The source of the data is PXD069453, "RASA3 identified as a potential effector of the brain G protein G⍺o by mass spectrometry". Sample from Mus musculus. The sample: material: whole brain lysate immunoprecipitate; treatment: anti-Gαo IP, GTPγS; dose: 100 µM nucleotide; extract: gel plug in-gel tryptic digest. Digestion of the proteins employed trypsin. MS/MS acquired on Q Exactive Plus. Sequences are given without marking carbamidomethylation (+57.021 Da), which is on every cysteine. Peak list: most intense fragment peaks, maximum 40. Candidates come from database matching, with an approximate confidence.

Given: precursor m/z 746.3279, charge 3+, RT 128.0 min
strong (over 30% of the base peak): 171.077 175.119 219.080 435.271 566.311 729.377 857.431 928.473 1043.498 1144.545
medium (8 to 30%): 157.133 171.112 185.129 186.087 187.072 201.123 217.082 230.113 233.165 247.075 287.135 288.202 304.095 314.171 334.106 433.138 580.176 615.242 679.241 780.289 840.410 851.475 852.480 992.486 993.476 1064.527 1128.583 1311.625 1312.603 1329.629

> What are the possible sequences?
DMGEM(+15.99)VTQGQTDAQYMFLR, 0.99

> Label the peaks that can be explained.
175.12 -> y1 | 288.20 -> y2 | 435.27 -> y3 | 566.31 -> y4 | 729.38 -> y5 | 857.43 -> y6 | 928.47 -> y7 | 1043.50 -> y8 | 1144.55 -> y9 | 1329.63 -> y11 | 247.08 -> b2 | 304.10 -> b3 | 433.14 -> b4 | 580.18 -> b5 | 679.24 -> b6 | 780.29 -> b7 | 840.41 -> y6-NH3 | 1311.63 -> y11-H2O | 1312.60 -> y11-NH3 | 615.24 -> b6-CH4SO | 219.08 -> a2 | 186.09 -> int QG | 187.07 -> int GE | 201.12 -> int VT | 217.08 -> int TD | 230.11 -> int TQ | 287.14 -> int TQG | 334.11 -> int GEM(+15.99)

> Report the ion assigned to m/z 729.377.
The peak at m/z 729.377 belongs to y5, i.e. the last 5 residues (YMFLR), charge 1+.